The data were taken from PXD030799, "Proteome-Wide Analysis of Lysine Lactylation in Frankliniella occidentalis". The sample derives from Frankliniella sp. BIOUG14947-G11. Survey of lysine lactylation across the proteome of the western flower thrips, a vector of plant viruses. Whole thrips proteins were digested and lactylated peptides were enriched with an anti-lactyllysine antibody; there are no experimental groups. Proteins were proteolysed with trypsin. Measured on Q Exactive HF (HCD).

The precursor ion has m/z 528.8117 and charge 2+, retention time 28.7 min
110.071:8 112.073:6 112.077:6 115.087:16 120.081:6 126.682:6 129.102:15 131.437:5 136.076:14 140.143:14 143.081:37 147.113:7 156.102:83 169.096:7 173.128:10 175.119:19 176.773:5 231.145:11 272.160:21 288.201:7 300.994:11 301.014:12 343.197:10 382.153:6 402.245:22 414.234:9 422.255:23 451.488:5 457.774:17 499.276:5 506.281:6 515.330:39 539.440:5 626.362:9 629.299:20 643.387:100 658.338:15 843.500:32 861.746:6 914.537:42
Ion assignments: 175.119 = y1, 288.201 = y2, 402.245 = y3, 515.330 = y4, 643.387 = y5, 843.500 = y6, 422.255 = y6++, 914.537 = y7, 457.774 = y7++, 143.081 = b2, 414.234 = b4, 626.362 = y5-NH3, 115.087 = a2, 272.160 = internal-AK[+72.0211], 343.197 = internal-AAK[+72.0211]
Candidate: AAAK[+72.0211]QINLR
Conf.: 0.90
Other contenders: none
Mods: lactylation on K4 | Calculated mass: 1055.6087 Da | Mass error: +0.1 ppm | Explained intensity: 58% | Neutral mass: 1055.609 Da | Stretches of unproven order: none